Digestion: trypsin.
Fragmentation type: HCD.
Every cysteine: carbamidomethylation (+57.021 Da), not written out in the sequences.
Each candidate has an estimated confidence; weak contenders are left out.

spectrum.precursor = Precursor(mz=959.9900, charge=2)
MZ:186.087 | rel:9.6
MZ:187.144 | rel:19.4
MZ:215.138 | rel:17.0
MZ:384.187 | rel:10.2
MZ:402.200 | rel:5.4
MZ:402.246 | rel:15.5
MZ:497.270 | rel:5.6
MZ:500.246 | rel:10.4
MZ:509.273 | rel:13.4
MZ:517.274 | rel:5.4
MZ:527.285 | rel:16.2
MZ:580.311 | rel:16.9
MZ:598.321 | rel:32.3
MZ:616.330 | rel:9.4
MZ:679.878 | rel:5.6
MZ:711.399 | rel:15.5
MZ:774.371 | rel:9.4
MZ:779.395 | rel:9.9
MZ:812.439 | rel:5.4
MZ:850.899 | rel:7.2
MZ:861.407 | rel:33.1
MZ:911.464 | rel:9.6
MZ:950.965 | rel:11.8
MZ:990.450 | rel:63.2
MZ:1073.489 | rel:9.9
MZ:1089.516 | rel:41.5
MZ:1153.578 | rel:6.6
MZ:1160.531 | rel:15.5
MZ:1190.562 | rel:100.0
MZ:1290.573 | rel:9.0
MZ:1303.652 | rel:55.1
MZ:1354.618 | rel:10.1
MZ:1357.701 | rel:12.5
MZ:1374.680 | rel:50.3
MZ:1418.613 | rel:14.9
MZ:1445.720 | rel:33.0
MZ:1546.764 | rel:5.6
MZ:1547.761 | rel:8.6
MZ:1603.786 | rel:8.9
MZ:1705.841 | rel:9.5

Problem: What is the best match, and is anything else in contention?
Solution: TLTGTAALTVQ[Deamidated]SQEDNLR
Probability: 99%

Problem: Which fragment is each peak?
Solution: {"187.144": "a2", "215.138": "b2", "402.246": "y3", "500.246": "y4-NH3", "517.274": "y4", "527.285": "b6-H2O", "598.321": "b7-H2O", "616.330": "b7", "711.399": "b8-H2O", "774.371": "y6", "812.439": "b9-H2O", "861.407": "y7", "990.450": "y8", "1089.516": "y9", "1190.562": "y10", "1303.652": "y11", "1374.680": "y12", "1445.720": "y13", "1546.764": "y14", "1547.761": "y14 13C", "1603.786": "y15"}

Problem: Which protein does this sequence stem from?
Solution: Leukotriene A-4 hydrolase (LTA4H, P09960), residues 34 to 51.

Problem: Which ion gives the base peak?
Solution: m/z 1190.562: y10, the last 10 residues (TVQSQEDNLR), charge 1+.